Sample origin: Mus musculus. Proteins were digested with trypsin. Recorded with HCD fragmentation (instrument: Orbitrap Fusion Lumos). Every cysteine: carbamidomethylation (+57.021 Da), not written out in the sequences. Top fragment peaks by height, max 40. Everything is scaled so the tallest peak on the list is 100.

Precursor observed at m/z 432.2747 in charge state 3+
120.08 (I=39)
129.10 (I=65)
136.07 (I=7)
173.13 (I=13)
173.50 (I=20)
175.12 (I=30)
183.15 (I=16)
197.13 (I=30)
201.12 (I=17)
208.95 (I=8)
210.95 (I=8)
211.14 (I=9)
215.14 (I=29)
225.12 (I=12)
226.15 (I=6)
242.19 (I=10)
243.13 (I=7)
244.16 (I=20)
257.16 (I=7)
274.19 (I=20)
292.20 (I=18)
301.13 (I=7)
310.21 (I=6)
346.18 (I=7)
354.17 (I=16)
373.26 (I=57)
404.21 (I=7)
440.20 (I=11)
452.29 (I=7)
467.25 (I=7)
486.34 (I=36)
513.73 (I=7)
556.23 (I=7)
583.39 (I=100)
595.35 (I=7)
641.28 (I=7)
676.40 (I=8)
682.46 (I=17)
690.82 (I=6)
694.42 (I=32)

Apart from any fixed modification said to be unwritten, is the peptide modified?
Negative.

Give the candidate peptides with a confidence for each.
ELELKVPLVVR (secure)

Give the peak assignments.
m/z 175.12: y1
m/z 183.15: internal PL-CO
m/z 197.13: internal VP
m/z 211.14: internal PL
m/z 215.14: a2
m/z 225.12: b2-H2O
m/z 242.19: internal LK
m/z 243.13: b2
m/z 257.16: y2-NH3
m/z 274.19: y2
m/z 292.20: y5(2+)
m/z 310.21: internal VPL
m/z 354.17: b3-H2O
m/z 373.26: y3
m/z 467.25: b4-H2O
m/z 486.34: y4
m/z 583.39: y5
m/z 595.35: b5-H2O
m/z 682.46: y6
m/z 694.42: b6-H2O

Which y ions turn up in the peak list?
y1, y2, y3, y4, y5 and y6.

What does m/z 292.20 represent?
The identity of the m/z 292.20 peak is y5(2+): the last 5 residues (PLVVR), charge 2+.